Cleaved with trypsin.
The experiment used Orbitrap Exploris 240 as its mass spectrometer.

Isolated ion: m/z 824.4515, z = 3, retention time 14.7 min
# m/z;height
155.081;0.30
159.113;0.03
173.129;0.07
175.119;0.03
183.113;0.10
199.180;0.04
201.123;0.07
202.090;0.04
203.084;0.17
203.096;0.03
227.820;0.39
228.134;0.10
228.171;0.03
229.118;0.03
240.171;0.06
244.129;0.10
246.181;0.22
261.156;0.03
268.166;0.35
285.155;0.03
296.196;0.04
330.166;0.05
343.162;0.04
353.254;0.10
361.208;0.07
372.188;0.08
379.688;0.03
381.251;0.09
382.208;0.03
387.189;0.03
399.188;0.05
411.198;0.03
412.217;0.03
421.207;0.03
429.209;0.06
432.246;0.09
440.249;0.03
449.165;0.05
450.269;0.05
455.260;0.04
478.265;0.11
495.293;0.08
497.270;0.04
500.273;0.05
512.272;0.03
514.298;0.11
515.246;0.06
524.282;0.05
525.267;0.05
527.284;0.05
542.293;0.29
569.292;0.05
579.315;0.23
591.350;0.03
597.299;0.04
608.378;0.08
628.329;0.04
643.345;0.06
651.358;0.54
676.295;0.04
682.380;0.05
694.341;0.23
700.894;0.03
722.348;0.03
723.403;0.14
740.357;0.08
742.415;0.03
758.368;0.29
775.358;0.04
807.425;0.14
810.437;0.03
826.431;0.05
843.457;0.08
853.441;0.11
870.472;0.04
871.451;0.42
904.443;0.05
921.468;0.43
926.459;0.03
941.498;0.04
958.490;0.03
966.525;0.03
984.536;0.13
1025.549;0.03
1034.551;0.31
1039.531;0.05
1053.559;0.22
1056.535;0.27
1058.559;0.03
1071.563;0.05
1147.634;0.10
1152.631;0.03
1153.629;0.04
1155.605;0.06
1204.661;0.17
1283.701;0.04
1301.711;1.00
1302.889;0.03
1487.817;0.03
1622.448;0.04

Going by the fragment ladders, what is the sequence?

Neutral mass 2470.333 Da (precursor m/z 824.4515, 3+).

y series read C-terminus first; origin at water plus a proton (19.018):
y2 246.181: +227.163 = possibly K + V (order not shown)
y3 361.208: +115.027 = D
y4 432.246: +71.038 = A
y5 579.315: +147.069 = F
y6 694.341: +115.026 = D
y7 807.425: +113.084 = L/I
y8 921.468: +114.043 = N
y9 1034.551: +113.083 = L/I
y10 1147.634: +113.083 = L/I
y11 1204.661: +57.027 = G
y12 1301.711: +97.050 = P
y14 1487.817: +186.106 = possibly S + V (order not shown)
Between the last y ion and the whole peptide (MH+): 983.52 = an open gap

From the N-terminus, the b series, with one proton (1.007) as its origin:
b? 244.129: +243.122 = possibly D + K, or R + S (order not shown)
b? 372.188: +128.059 = Q
b? 429.209: +57.021 = G
b? 542.293: +113.084 = L/I
b? 643.345: +101.052 = T
b? 758.368: +115.023 = D
b? 871.451: +113.083 = L/I
b? 984.536: +113.085 = L/I
b? 1071.563: +87.027 = S

The complement of y 1301.711 lies 99.07 from b 1071.563: V

These singly charged ions give only part of the sequence: [gap 243.122]QGLTDLLSVPGLLNLDFAD[gap 227.163]. L = Leu or Ile.

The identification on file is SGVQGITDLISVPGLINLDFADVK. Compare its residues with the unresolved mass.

SGV weighs 243.122, for the gap of 243.122.
VK weighs 227.163, for the gap of 227.163.
Calculated mass 2470.332 Da; observed 2470.333 Da.

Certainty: 0.99
Explained peaks: 246.181 y2, 361.208 y3, 432.246 y4, 579.315 y5, 694.341 y6, 807.425 y7, 921.468 y8, 1034.551 y9, 1147.634 y10, 1204.661 y11, 1301.711 y12, 651.358 y12²⁺, 700.894 y13²⁺, 1487.817 y14, 244.129 b3, 372.188 b4, 429.209 b5, 542.293 b6, 643.345 b7, 758.368 b8, 871.451 b9, 984.536 b10, 1071.563 b11, 228.171 y2-H2O, 904.443 y8-NH3, 1283.701 y12-H2O, 411.198 b5-H2O, 524.282 b6-H2O, 525.267 b6-NH3, 740.357 b8-H2O, 853.441 b9-H2O, 966.525 b10-H2O, 1053.559 b11-H2O, 1152.631 b12-H2O, 514.298 a6, 843.457 a9, 155.081 int(PG), 173.129 int(IS-CO), 183.113 int(IS-H2O), 201.123 int(IS), 228.134 int(VQ), 229.118 int(DL), 268.166 int(PGL), 285.155 int(GVQ), 330.166 int(ITD), 343.162 int(NLD), 381.251 int(PGLI), 387.189 int(GITD), 449.165 int(DFAD), 495.293 int(PGLIN), 608.378 int(PGLINL), 1153.629 b12-H2O iso1